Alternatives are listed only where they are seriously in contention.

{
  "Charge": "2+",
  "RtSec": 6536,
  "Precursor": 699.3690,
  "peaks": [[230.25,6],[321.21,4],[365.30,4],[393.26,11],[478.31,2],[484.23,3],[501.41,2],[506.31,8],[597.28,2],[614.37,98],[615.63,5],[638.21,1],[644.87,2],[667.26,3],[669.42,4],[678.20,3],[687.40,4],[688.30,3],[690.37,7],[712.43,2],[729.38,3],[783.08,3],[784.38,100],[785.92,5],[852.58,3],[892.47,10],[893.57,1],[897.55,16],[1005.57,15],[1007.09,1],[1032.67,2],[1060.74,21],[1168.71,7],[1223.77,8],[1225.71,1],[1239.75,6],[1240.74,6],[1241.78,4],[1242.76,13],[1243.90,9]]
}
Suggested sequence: [+229.1629]-YIYDLYYR
ID confidence: almost certain, 99%
Organism: Paratrimastix pyriformis
Neutral mass: 1396.723 Da
Residues the ladder does not order: none
Annotation:
321.21  y2-NH3+
365.30  a1+
393.26  b1+
478.31  a2+
484.23  y3-NH3+
501.41  y3+
506.31  b2+
597.28  y4-NH3+
614.37  y4+
669.42  b3+
690.37  precursor-H2O++
712.43  y5-NH3+
729.38  y5+
784.38  b4+
892.47  y6+
893.57  y6+ M+1
897.55  b5+
1005.57  y7+
1060.74  b6+
1223.77  b7+

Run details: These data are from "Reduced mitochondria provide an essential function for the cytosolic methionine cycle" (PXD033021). The sample is from Paratrimastix pyriformis. The protease here was trypsin. MS/MS on Orbitrap Fusion, fragmentation by CID. MS2 resolution: low (0.5 m/z tolerance).